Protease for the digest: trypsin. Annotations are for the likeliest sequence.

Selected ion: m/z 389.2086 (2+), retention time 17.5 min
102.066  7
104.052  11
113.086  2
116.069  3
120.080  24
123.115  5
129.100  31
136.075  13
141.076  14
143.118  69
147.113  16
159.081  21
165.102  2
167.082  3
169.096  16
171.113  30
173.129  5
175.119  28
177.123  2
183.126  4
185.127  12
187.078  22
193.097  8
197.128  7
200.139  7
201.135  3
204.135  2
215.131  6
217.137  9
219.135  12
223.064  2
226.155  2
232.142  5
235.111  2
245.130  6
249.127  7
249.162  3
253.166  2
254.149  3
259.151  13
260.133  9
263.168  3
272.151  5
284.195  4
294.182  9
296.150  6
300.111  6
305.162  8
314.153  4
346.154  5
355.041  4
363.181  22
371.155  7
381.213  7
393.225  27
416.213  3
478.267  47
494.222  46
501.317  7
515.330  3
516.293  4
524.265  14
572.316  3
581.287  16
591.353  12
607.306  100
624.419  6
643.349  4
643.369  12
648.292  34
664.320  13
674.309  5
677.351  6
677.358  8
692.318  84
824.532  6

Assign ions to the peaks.
104.052 -> imm. M; 143.118 -> a2+; 171.113 -> b2+; 175.119 -> y1+; 232.142 -> y2+; 284.195 -> b3+; 346.154 -> y3-NH3+; 363.181 -> y3+; 494.222 -> y4+; 607.306 -> y5+

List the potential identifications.
AVLMMGR [0.95]